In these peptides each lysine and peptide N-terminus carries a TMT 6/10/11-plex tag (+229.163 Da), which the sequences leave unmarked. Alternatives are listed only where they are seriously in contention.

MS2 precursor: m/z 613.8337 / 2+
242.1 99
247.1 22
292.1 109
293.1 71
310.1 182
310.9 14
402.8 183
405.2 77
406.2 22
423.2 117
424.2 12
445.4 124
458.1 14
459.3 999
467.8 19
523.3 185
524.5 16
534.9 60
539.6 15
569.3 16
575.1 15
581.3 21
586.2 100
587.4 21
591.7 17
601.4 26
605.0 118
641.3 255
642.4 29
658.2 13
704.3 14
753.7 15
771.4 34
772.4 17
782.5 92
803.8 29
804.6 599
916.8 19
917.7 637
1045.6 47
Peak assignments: y(2) +QY (310.1), y(3) +I (423.2), y(4) +Y (586.2), y(6) +PV (782.5), b(2) +SQ (445.4), b(4) +PV (641.3), b(5) +Y (804.6), b(6) +I (917.7), b(7) +Q (1045.6), y(2)-H2O (292.1), y(3)-H2O (405.2), parent-H2O++ (605.0), y(3) M+1 (424.2), y(4) M+1 (587.4), b(4) M+1 (642.4)
Suggested sequence: SQPVYIQY
Confidence: 0.99
Elemental formula: C55[13C]4H88N11[15N]O16
Calculated mass: 1225.6546 Da
Precursor error: -1.4 ppm
Cleavages seen: 5 of 7
From protein: Polypyrimidine tract-binding protein 3 (PTBP3, O95758)
Order taken from the database: S1-Q2, P3-V4

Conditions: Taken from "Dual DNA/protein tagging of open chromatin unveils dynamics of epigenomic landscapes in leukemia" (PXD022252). Sample species: Homo sapiens. Protein digestion was performed with trypsin. Fragment spectra were generated by CID and measured on LTQ Orbitrap. Low-resolution MS/MS; allow 0.5 m/z on fragment masses.